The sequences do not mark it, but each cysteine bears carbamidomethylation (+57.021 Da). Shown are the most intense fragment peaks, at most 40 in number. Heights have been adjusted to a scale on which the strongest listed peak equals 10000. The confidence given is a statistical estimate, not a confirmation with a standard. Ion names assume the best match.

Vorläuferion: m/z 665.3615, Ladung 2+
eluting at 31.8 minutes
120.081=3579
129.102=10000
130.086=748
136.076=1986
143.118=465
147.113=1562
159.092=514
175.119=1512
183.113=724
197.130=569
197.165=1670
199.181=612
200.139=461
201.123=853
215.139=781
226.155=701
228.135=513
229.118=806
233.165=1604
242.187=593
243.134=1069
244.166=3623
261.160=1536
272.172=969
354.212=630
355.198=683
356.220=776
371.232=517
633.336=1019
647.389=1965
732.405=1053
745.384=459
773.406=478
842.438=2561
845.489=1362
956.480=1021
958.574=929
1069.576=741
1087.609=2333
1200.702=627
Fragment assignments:
120.081: immonium F
175.119: y1
233.165: a2
261.160: b2
272.172: y2
355.198: internal PGSI
745.384: y7
842.438: y8
956.480: y9
Sequences that fit:
- LFINPGSISEPR	confident, 99%
Modifications: none
Chemical formula: C60H96N16O18
Calculated mass: 1328.7089 Da
Precursor error: -0.3 ppm
Explained intensity: 25%
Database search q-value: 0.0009
Precursor neutral mass: 1328.708 Da
Stretches of unproven order: L1-F2, G6-E10
Probably co-isolated: KIEILVNFQPK, charge 2, m/z 664.90; its peaks: y1 147.113, b2 242.187, y2 244.166, b3 371.232, y5 633.336, y6 732.405, y7 845.489, y8 958.574, y9 1087.609, y10 1200.702

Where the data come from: Digestion: trypsin. Mass spectrometer: Q Exactive HF. Fragmentation method: HCD.